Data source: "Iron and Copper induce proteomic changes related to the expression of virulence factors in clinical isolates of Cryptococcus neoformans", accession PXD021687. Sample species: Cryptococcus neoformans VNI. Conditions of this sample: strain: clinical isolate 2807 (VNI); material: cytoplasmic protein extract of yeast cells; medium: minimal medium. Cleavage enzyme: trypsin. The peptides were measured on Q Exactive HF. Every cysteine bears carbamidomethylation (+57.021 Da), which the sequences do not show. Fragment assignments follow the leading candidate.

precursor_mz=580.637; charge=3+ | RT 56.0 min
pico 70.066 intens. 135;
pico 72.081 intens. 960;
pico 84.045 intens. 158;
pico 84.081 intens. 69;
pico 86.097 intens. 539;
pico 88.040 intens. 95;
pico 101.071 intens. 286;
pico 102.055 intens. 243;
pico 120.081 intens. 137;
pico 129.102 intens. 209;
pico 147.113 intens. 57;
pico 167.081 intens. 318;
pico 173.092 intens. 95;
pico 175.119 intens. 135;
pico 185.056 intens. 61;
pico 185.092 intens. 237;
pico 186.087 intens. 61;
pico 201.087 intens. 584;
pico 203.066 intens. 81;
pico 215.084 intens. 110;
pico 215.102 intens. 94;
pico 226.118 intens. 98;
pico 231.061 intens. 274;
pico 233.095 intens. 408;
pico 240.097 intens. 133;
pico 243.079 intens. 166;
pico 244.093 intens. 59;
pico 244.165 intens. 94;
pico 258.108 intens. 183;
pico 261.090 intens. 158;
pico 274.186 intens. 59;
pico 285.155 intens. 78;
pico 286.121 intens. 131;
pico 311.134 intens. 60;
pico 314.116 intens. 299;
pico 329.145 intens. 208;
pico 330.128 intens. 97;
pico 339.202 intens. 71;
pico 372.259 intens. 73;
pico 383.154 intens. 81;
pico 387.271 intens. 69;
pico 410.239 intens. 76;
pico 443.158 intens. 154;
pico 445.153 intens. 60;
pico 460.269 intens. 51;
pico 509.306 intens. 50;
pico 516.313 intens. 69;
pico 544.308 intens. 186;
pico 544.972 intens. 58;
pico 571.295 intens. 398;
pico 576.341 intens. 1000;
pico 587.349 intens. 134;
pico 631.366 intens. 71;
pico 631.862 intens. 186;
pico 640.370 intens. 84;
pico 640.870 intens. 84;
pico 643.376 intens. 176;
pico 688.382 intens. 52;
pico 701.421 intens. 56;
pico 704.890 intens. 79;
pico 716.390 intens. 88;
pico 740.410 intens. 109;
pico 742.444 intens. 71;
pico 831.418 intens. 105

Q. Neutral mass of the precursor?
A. Subtract 1.00728 from the m/z and multiply the result by 3: 1738.889 Da.

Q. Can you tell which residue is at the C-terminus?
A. K, lysine.

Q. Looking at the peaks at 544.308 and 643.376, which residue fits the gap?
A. Taking the difference yields 99.068, in agreement with valine (V), residue mass 99.068.

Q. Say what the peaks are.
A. immonium P at 70.066 | immonium V at 72.081 | immonium E-H2O at 84.045 | immonium K-NH3 at 84.081 | immonium L/I at 86.097 | immonium D at 88.040 | immonium Q at 101.071 | a1 at 102.055 | y1-H2O at 129.102 | y1 at 147.113 | int(AE-CO) at 173.092 | int(AE) at 201.087 | int(QP) at 226.118 | a2 at 233.095 | int(EQ-H2O) at 240.097 | b2-H2O at 243.079 | y2 at 244.165 | int(EQ) at 258.108 | b2 at 261.090 | int(AEQ-H2O) at 311.134 | b3-H2O at 314.116 | int(AEQ) at 329.145 | int(PGAL) at 339.202 | y3 at 372.259 | int(PGALA) at 410.239 | b4-H2O at 443.158 | int(PGALAV) at 509.306 | y5 at 544.308 | y12++ at 576.341 | y13-H2O++ at 631.366 | y13-NH3++ at 631.862 | y13++ at 640.370 | y13++ M+1 at 640.870 | y6 at 643.376 | y14++ at 704.890 | y15++ at 740.410 | y7 at 742.444

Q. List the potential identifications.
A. EMAEQPGALAVVGDKPK
Certainty: 99%

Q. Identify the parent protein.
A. ATP synthase subunit gamma (CNAG_02485, J9VRV1), residues 114 to 130.

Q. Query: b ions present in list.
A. b2.

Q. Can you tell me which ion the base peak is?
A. At m/z 576.341: y12++, corresponding to the last 12 residues (PGALAVVGDKPK), charge 2+.

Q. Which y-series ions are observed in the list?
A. y1, y2, y3, y5, y6, y7, y12, y13, y14 and y15.